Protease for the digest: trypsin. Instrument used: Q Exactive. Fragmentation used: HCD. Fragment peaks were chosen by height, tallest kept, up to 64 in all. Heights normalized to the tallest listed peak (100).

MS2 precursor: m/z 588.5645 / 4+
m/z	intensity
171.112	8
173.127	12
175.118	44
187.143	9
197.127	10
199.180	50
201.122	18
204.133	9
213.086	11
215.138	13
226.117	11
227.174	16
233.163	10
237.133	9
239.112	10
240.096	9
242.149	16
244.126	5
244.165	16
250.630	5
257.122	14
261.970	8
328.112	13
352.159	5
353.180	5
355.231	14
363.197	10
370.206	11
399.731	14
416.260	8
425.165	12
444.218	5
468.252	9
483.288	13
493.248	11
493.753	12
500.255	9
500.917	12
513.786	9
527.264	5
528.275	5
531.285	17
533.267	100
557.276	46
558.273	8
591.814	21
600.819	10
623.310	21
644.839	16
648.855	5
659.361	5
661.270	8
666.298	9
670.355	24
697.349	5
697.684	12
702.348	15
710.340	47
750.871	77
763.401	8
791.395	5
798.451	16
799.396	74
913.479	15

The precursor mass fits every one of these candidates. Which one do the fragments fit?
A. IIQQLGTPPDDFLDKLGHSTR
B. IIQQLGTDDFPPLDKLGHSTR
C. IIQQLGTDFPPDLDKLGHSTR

The answer is A, IIQQLGTPPDDFLDKLGHSTR. Totals of matched b and y ions: 19 for A, 15 for B and 15 for C.

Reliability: confident
Explained peaks:
| m/z | ion |
|---|---|
| 171.112 | int(LG) |
| 175.118 | y1 |
| 199.180 | a2 |
| 213.086 | int(PD) |
| 227.174 | b2 |
| 242.149 | int(IQ) |
| 244.126 | int(DK) |
| 250.630 | y4 2+ |
| 257.122 | int(QQ) |
| 328.112 | int(PDD) |
| 353.180 | int(GTPP) |
| 355.231 | b3 |
| 363.197 | y3 |
| 370.206 | int(IQQ) |
| 399.731 | y7 2+ |
| 425.165 | int(PPDD) |
| 483.288 | b4 |
| 500.255 | y4 |
| 500.917 | y13 3+ |
| 513.786 | y9 2+ |
| 533.267 | y14 3+ |
| 557.276 | y5 |
| 644.839 | y11 2+ |
| 670.355 | y6 |
| 702.348 | y12 2+ |
| 750.871 | y13 2+ |
| 798.451 | y7 |
| 799.396 | y14 2+ |
| 913.479 | y8 |